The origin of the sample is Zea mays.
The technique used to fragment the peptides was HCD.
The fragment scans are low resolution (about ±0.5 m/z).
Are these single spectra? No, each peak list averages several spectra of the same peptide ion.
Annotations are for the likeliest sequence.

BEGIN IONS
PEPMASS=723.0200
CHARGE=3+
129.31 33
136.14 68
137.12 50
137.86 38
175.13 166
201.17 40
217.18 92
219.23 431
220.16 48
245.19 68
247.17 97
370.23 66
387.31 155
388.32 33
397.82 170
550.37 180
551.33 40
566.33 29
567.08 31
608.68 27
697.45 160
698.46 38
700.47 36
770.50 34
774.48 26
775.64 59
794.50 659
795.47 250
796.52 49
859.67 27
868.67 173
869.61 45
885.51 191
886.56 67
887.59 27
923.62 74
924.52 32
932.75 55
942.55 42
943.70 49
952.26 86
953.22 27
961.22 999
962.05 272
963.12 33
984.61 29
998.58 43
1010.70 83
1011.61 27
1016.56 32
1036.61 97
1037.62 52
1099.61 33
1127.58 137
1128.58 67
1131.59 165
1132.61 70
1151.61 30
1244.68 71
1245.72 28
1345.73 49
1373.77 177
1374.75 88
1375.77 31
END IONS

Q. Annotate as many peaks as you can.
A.
| m/z | ion |
|---|---|
| 136.14 | imm. Y |
| 175.13 | y1 |
| 219.23 | a2 |
| 247.17 | b2 |
| 370.23 | y3-NH3 |
| 387.31 | y3 |
| 388.32 | y3 M+1 |
| 397.82 | y6++ |
| 550.37 | y4 |
| 551.33 | y4 M+1 |
| 566.33 | b10++ |
| 697.45 | y5 |
| 698.46 | y5 M+1 |
| 774.48 | b7 |
| 775.64 | y12++ |
| 794.50 | y6 |
| 795.47 | y6 M+1 |
| 868.67 | y14++ |
| 887.59 | b8 |
| 932.75 | y15++ |
| 952.26 | y16-H2O++ |
| 961.22 | y16++ |
| 998.58 | b9-H2O |
| 1010.70 | y17++ |
| 1016.56 | b9 |
| 1036.61 | y8 |
| 1037.62 | y8 M+1 |
| 1131.59 | b10 |
| 1132.61 | b10 M+1 |
| 1151.61 | y9 |
| 1244.68 | b11 |
| 1245.72 | b11 M+1 |
| 1373.77 | b12 |
| 1374.75 | b12 M+1 |

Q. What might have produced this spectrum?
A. FVGQGERIEDLEPFYPDR
Reliability: almost certain

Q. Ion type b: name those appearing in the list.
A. b2, b7, b8, b9, b10, b11 and b12.

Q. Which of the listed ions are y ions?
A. y1, y3, y4, y5, y6, y8, y9, y12, y14, y15, y16 and y17.